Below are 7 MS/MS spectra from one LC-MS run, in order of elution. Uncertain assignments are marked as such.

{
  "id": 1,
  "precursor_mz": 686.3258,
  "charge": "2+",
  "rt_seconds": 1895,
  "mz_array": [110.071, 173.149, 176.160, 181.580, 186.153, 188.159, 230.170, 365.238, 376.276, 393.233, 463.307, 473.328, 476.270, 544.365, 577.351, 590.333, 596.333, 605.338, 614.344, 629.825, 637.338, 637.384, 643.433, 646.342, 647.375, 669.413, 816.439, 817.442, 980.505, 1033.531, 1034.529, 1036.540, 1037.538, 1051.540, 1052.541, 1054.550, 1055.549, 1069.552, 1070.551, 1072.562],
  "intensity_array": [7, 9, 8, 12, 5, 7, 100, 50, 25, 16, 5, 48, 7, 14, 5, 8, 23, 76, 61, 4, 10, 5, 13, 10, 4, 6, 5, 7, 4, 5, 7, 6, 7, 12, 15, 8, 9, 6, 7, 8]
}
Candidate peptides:
- (tmt)-YM(ox)S(ph)SNSK(tmt) at M+1 0.35
- (tmt)-YM(ox)SS(ph)NSK(tmt) at M+1 0.30
Fragment annotation, assuming the first: 230.170 = whole tag, 365.238 = a1, 376.276 = y1, 393.233 = b1, 463.307 = y2, 476.270 = b2-CH4SO, 577.351 = y3

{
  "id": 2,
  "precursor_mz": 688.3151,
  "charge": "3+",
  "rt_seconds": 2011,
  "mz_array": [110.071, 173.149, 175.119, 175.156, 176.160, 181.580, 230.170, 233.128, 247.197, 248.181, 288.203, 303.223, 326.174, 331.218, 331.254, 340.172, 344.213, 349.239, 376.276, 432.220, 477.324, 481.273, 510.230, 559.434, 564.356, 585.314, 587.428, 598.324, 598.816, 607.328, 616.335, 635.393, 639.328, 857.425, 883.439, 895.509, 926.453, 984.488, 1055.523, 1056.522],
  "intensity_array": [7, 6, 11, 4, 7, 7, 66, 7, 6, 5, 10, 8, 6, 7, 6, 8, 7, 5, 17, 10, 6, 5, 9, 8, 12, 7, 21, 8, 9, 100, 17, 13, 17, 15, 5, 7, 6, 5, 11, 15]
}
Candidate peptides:
- (tmt)-NHS(ph)EM(ox)QDPYASTK(tmt) at M+1 0.95
Theoretical neutral mass: 2060.9280 Da; Protein match: Uncharacterized protein (PF3D7_0807600, C0H4S8); Protein positions: 1270-1282; Order not fixed by the main ion series: S3-D7, P8-Y9
Fragment annotation: 110.071 = imm H, 230.170 = whole tag, 340.172 = b4-H3PO4^2+, 344.213 = b1, 376.276 = y1, 477.324 = y2, 481.273 = b2, 564.356 = y3, 635.393 = y4, 895.509 = y6

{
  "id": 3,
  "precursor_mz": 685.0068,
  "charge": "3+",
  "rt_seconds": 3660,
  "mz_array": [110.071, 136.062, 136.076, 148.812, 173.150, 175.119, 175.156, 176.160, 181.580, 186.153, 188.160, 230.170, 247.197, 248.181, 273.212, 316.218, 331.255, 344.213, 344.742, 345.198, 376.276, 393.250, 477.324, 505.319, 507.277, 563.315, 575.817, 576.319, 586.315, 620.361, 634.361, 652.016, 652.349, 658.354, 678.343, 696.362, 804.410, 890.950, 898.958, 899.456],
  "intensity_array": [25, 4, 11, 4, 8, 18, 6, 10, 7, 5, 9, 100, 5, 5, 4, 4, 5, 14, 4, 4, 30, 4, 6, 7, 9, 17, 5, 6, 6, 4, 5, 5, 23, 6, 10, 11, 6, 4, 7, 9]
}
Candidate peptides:
- (tmt)-NYLS(ph)DK(tmt)DDSTSIR at M+1 0.95
Theoretical neutral mass: 2050.9978 Da; Protein match: Uncharacterized protein (PF3D7_1021700, Q8IJI6); Protein positions: 5297-5309; Order not fixed by the main ion series: S4-D5, K6-D7, S9-I12
Fragment annotation: 136.076 = imm Y, 175.119 = y1, 230.170 = whole tag, 316.218 = a1, 344.213 = b1, 507.277 = b2, 563.315 = y5, 575.817 = y8^2+, 576.319 = y8^2+ M+1, 620.361 = b3, 652.016 = p-H3PO4^3+, 652.349 = p-H3PO4^3+ M+1, 678.343 = y6, 696.362 = b8-H3PO4^2+, 804.410 = b5-H3PO4

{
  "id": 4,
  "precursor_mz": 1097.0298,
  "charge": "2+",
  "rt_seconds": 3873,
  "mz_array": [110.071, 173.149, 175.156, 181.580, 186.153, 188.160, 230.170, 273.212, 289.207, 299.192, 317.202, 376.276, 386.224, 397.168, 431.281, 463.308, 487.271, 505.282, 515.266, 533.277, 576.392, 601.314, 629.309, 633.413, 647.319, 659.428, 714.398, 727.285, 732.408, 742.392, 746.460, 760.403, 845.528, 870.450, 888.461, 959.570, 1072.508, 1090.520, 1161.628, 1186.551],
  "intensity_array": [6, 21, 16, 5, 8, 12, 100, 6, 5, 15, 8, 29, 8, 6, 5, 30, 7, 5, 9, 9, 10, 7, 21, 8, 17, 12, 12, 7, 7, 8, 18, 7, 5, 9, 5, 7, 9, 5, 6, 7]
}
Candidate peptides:
- (tmt)-SSENIQS(ph)N(deam)NVSM(ox)ISK(tmt) 0.75
- (tmt)-SSENIQS(ph)NN(deam)VSM(ox)ISK(tmt) 0.10
Protein match: Nucleoside transporter 4 (PF3D7_0103200, Q8I2A8); Protein positions: 231-245
Fragment annotation, assuming the first: 230.170 = whole tag, 289.207 = a1, 317.202 = b1, 376.276 = y1, 386.224 = b2-H2O, 463.308 = y2, 505.282 = a3, 515.266 = b3-H2O, 533.277 = b3, 576.392 = y3, 629.309 = b4-H2O, 647.319 = b4, 659.428 = y4-CH4SO, 732.408 = a5, 742.392 = b5-H2O, 746.460 = y5-CH4SO, 760.403 = b5, 845.528 = y6-CH4SO, 870.450 = b6-H2O, 888.461 = b6, 959.570 = y7-CH4SO, 1072.508 = b8-H3PO4, 1186.551 = b9-H3PO4

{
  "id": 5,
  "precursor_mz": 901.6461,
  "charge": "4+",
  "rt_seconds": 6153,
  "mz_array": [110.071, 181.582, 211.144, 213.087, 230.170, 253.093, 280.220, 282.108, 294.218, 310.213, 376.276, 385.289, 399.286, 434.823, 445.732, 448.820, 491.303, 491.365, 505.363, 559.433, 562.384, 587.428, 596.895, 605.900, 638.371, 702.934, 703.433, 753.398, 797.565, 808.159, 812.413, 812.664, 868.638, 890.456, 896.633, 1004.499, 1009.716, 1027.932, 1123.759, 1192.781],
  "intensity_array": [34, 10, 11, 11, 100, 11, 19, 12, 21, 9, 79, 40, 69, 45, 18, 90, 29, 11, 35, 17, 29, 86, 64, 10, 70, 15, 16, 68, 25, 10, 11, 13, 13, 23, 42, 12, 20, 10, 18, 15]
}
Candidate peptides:
- (tmt)-K(tmt)PLVINS(ph)PDENS(ph)ES(ph)DEM(ox)NHDFDK(tmt) 0.98
Theoretical neutral mass: 3602.5535 Da; Mass error: +0.5 ppm; Protein match: Uncharacterized protein (PF3D7_0609700, C6KSU4); Protein positions: 520-542; Order not fixed by the main ion series: P2-L3, S7-M17
Fragment annotation: 110.071 = imm H, 211.144 = internal PL, 213.087 = internal PD, 230.170 = whole tag, 253.093 = internal HD, 294.218 = b1^2+, 310.213 = internal PLV, 376.276 = y1, 399.286 = b3^2+, 445.732 = y5^2+, 448.820 = b4^2+, 491.303 = y2, 505.363 = b5^2+, 559.433 = a1, 562.384 = b6^2+, 587.428 = b1, 596.895 = b7-H3PO4^2+, 638.371 = y3, 702.934 = b9-H3PO4^2+, 703.433 = b9-H3PO4^2+ M+1, 753.398 = y4, 797.565 = b3, 868.638 = a4, 890.456 = y5, 896.633 = b4, 1004.499 = y6, 1009.716 = b5, 1123.759 = b6, 1192.781 = b7-H3PO4

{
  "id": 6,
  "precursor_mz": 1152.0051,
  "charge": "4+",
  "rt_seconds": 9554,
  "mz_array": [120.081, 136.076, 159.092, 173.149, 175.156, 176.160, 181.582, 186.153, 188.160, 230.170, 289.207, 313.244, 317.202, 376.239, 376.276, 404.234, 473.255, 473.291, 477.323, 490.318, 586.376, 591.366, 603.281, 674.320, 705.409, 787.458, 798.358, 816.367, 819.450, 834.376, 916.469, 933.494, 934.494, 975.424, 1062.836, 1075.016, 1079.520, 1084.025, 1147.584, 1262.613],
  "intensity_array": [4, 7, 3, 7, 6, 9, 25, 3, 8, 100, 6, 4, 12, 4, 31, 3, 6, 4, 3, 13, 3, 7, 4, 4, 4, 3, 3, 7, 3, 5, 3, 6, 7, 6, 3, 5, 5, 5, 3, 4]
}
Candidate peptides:
- (tmt)-SSS(ph)NNDYS(ph)FES(ph)TIRNEIDK(tmt)LDNDDVDNNNTNK(tmt) 0.15
- (tmt)-SSSNNDY(ph)S(ph)FES(ph)TIRNEIDK(tmt)LDNDDVDNNNTNK(tmt) 0.10
- (tmt)-SSSNNDYS(ph)FES(ph)T(ph)IRNEIDK(tmt)LDNDDVDNNNTNK(tmt) 0.10
- (tmt)-SSS(ph)NNDY(ph)SFES(ph)TIRNEIDK(tmt)LDNDDVDNNNTNK(tmt) 0.10
Fragment annotation, assuming the first: 120.081 = imm F, 136.076 = imm Y, 230.170 = whole tag, 289.207 = a1, 317.202 = b1, 376.239 = a2, 376.276 = y1, 404.234 = b2, 473.255 = b3-H3PO4, 473.291 = y2-NH3, 490.318 = y2, 586.376 = internal IDK(tmt), 591.366 = y3, 705.409 = y4, 816.367 = b6-H3PO4, 819.450 = y5, 916.469 = y6-NH3, 933.494 = y6, 1147.584 = y8, 1262.613 = y9

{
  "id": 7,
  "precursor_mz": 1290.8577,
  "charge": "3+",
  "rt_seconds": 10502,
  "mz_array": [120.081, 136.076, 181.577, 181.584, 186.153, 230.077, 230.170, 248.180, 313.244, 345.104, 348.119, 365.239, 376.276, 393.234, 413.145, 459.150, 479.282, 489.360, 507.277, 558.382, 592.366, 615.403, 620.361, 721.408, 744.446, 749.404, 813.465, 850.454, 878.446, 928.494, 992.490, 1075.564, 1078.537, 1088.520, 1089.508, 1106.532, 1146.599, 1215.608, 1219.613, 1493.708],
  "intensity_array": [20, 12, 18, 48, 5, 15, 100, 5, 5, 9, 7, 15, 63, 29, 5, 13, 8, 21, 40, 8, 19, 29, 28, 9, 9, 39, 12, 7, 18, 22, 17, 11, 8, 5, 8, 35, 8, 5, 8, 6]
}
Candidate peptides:
- (tmt)-YNIEENNINDDNMFQYS(ph)DAFDS(ph)EGS(ph)IK(tmt) 0.55
- (tmt)-YNIEENNINDDNMFQY(ph)SDAFDS(ph)EGS(ph)IK(tmt) 0.30
- (tmt)-YNIEENNINDDNMFQY(ph)S(ph)DAFDSEGS(ph)IK(tmt) 0.15
Protein match: Putative histone-lysine N-methyltransferase 1 (SET1, C6KTD2); Protein positions: 4467-4493
Fragment annotation, assuming the first: 120.081 = imm F, 136.076 = imm Y, 230.077 = internal ND, 230.170 = whole tag, 345.104 = internal NDD, 365.239 = a1, 376.276 = y1, 393.234 = b1, 459.150 = internal NDDN, 479.282 = a2, 489.360 = y2, 507.277 = b2, 558.382 = y3-H3PO4, 592.366 = a3, 615.403 = y4-H3PO4, 620.361 = b3, 721.408 = a4, 744.446 = y5-H3PO4, 749.404 = b4, 850.454 = a5, 878.446 = b5, 992.490 = b6, 1078.537 = a7, 1088.520 = b7-H2O, 1089.508 = b7-NH3, 1106.532 = b7, 1219.613 = b8

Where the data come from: Material from Plasmodium falciparum 3D7 was analysed. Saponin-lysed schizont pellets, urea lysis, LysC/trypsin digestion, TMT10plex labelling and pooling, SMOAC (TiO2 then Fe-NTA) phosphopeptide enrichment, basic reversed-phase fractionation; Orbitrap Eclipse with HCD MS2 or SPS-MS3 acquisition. The sample: strain: 3D7 DiCre PP7-HA:loxP; material: schizonts (saponin-lysed parasite pellet); medium: RPMI 1640 with Albumax II in human erythrocytes; extract: SMOAC phosphopeptide enrichment, basic reversed-phase fractionation; tmt channels: vehicle (DMSO) vs rapamycin-induced PP7 disruption, 5 each; fraction: fraction 4. Cleaved with trypsin. Acquisition: HCD on Orbitrap Eclipse.